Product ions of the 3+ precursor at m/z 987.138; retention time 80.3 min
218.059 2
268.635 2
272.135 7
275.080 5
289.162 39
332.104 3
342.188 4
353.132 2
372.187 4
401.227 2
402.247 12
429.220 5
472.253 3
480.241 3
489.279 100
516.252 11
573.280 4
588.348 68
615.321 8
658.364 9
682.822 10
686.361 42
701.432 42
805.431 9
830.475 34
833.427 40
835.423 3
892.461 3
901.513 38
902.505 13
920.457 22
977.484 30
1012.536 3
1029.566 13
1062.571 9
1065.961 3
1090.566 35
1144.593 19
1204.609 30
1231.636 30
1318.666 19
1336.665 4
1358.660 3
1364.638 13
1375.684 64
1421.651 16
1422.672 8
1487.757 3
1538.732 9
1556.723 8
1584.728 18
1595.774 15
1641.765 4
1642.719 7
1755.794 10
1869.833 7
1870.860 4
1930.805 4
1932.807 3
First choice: RGGASSGLFSGLNC(cam)GYGSSDQAEIVSINR [0.99]
PTMs: carbamidomethylation on C14; Elemental formula: C122H195N39O45S; Organism: Paracoccus denitrificans; Measured neutral mass: 2958.392 Da
Peak annotations:
ion	m/z
int(C(cam)G)	218.059
y2-17	272.135
int(NC(cam))	275.080
y2	289.162
int(NC(cam)G)	332.104
b4	342.188
int(SGLN)	372.187
a5	401.227
y3	402.247
b5	429.220
y4-17	472.253
b11-18^2	480.241
y4	489.279
b6	516.252
b7	573.280
y5	588.348
a8	658.364
b14^2	682.822
b8	686.361
y6	701.432
a9	805.431
y7	830.475
b9	833.427
a10	892.461
y8	901.513
b10	920.457
b11	977.484
y9-17	1012.536
y9	1029.566
a12	1062.571
b12	1090.566
y10	1144.593
b13	1204.609
y11	1231.636
y12	1318.666
y13-17	1358.660
b14	1364.638
y13	1375.684
b15	1421.651
y14	1538.732
a16	1556.723
b16	1584.728
y15	1595.774
b17	1641.765
y16	1755.794
y17	1869.833

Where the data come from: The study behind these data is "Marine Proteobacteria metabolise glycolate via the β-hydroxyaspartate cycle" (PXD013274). organism=Paracoccus denitrificans PD1222. The study asks how marine Proteobacteria assimilate glyoxylate derived from glycolate, and proposes the β-hydroxyaspartate cycle. The proteome of Paracoccus denitrificans grown on glycolate was compared with growth on succinate, with four replicate cultures per carbon source. Sample conditions: strain: PD1222; material: cells; time: mid-exponential phase; extract: SDS lysate, tryptic peptides (SP3). The protease used was trypsin. Mass spectrometer used: Q Exactive.